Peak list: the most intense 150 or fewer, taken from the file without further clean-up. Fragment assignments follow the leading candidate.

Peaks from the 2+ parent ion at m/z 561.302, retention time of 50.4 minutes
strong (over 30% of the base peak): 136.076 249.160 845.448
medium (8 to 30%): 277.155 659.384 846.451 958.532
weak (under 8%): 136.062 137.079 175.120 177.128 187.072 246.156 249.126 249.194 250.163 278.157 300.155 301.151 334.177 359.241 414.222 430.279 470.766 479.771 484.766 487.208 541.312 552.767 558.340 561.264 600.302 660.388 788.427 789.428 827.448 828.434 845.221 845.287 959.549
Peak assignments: 175.120 y1 +R, 246.156 y2 +A, 359.241 y3 +I, 430.279 y4 +A, 558.340 y5 +Q, 659.384 y6 +T, 788.427 y7 +E, 845.448 y8 +G, 958.532 y9 +L, 479.771 y9^2, 277.155 b2 +YL, 334.177 b3 +G, 541.312 y5-NH3, 414.222 y8-H2O^2, 470.766 y9-H2O^2, 249.160 a2, 187.072 GE internal, 300.155 LGE internal, 301.151 TQA internal, 136.076 immonium Y, 137.079 immonium Y isotope, 250.163 a2 isotope, 278.157 b2 isotope, 660.388 y6 isotope, 789.428 y7 isotope, 846.451 y8 isotope
Proposed sequence: YLGETQAIAR
Match probability: 0.99
Alternative assignments: -
Modifications: none | Elemental formula: C49H80N14O16 | Intensity explained: 93% | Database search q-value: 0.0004 | Precursor neutral mass: 1120.589 Da

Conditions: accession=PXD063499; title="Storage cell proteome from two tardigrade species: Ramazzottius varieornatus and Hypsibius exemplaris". The study covers Ramazzottius varieornatus and Hypsibius exemplaris. Two tardigrade species with different desiccation tolerance were compared by proteomics of their isolated storage cells, aiming to identify protein differences that could explain the tolerance disparity. Storage cells were isolated from starved adult animals of each species. Sample details: material: storage cells; treatment: starved 48 h. The enzyme used for digestion was trypsin. Fragmentation by HCD; spectra measured on Orbitrap Exploris 480.